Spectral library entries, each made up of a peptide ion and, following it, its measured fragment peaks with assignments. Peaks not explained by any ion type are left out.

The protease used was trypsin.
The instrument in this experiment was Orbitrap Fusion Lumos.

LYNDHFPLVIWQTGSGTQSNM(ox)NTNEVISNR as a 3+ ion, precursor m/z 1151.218
159.09 ... 199 (immonium W)
175.12 ... 104 (y1+)
310.21 ... 103 (int(PLV))
359.17 ... 84 (y3-NH3+)
376.19 ... 661 (y3+)
489.28 ... 473 (y4+)
588.35 ... 290 (y5+)
615.29 ... 241 (a5+)
643.29 ... 302 (b5+)
717.39 ... 168 (y6+)
762.36 ... 421 (a6+)
790.35 ... 1000 (b6+)
831.43 ... 260 (y7+)
887.41 ... 124 (b7+)
932.48 ... 212 (y8+)
972.49 ... 96 (a8+)
1000.49 ... 410 (b8+)
1029.50 ... 76 (b18++)
1046.52 ... 359 (y9+)
1071.56 ... 179 (a9+)
1099.56 ... 700 (b9+)
1129.56 ... 169 (y10-CH4SO+)
1193.57 ... 93 (y10+)
1212.64 ... 621 (b10+)
1243.60 ... 233 (y11-CH4SO+)
1330.64 ... 393 (y12-CH4SO+)
1394.64 ... 150 (y12+)
1398.71 ... 132 (b11+)
1458.70 ... 109 (y13-CH4SO+)
1616.76 ... 103 (y15-CH4SO+)
1760.82 ... 155 (y17-CH4SO+)
1861.86 ... 106 (y18-CH4SO+)
Assignment confidence: 0.99

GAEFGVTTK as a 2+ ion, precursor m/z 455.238
102.05 ... 294 (immonium E)
120.08 ... 240 (immonium F)
129.07 ... 460 (b2+)
129.10 ... 533 (y1-H2O+)
130.09 ... 182 (y1-NH3+)
147.11 ... 351 (y1+)
248.16 ... 286 (y2+)
258.11 ... 115 (b3+)
258.14 ... 104 (int(GVT))
349.21 ... 568 (y3+)
405.21 ... 118 (int(FGVT))
448.28 ... 84 (y4+)
505.30 ... 621 (y5+)
652.37 ... 485 (y6+)
763.40 ... 127 (y7-H2O+)
781.41 ... 244 (y7+)
909.47 ... 1000 (prec+)
Assignment confidence: 0.99

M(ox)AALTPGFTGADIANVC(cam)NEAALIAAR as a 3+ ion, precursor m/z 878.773
175.12 ... 116 (y1+)
219.08 ... 234 (b2+)
226.12 ... 68 (b3-CH4SO+)
285.16 ... 123 (int(ANV))
290.12 ... 279 (b3+)
302.15 ... 84 (int(PGF))
317.19 ... 182 (y3+)
345.14 ... 86 (int(TGAD))
375.21 ... 72 (a4+)
403.20 ... 119 (b4+)
430.28 ... 77 (y4+)
486.24 ... 91 (b5-H2O+)
504.25 ... 132 (b5+)
543.36 ... 130 (y5+)
614.39 ... 124 (y6+)
685.43 ... 323 (y7+)
814.47 ... 177 (y8+)
928.52 ... 404 (y9+)
1088.55 ... 1000 (y10+)
1149.52 ... 102 (b12+)
1301.65 ... 410 (y12+)
1372.70 ... 344 (y13+)
Assignment confidence: 0.99

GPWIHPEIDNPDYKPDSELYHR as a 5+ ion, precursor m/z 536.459
175.12 ... 75 (y1+)
312.18 ... 133 (y2+)
437.23 ... 112 (int(WIH))
455.21 ... 43 (int(PEID))
475.24 ... 250 (y3+)
588.32 ... 142 (y4+)
591.30 ... 51 (b5+)
804.39 ... 172 (y6+)
919.42 ... 101 (y7+)
1016.48 ... 1000 (y8+)
1045.50 ... 48 (b9+)
1144.57 ... 80 (y9+)
1159.54 ... 58 (b10+)
1307.63 ... 56 (y10+)
1422.67 ... 78 (y11+)
1519.71 ... 465 (y12+)
Assignment confidence: 0.99

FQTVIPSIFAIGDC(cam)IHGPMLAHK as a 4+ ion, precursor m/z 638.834
157.13 ... 60 (int(AI-CO))
185.13 ... 94 (int(AI))
201.12 ... 171 (int(TV))
266.16 ... 61 (y2-H2O+)
276.13 ... 152 (b2+)
284.17 ... 132 (y2+)
333.09 ... 59 (int(GDC(cam)))
359.17 ... 80 (b3-H2O+)
377.18 ... 77 (b3+)
445.74 ... 83 (y8++)
458.24 ... 213 (b4-H2O+)
476.25 ... 137 (b4+)
561.34 ... 62 (a5+)
571.32 ... 197 (b5-H2O+)
589.33 ... 202 (b5+)
753.40 ... 466 (y7+)
755.41 ... 101 (b7-H2O+)
773.41 ... 148 (b7+)
868.49 ... 78 (b8-H2O+)
886.49 ... 177 (b8+)
890.46 ... 374 (y8+)
1163.58 ... 117 (y10+)
1335.63 ... 1000 (y12+)
1448.71 ... 657 (y13+)
1519.74 ... 510 (y14+)
1666.81 ... 295 (y15+)
Assignment confidence: 0.99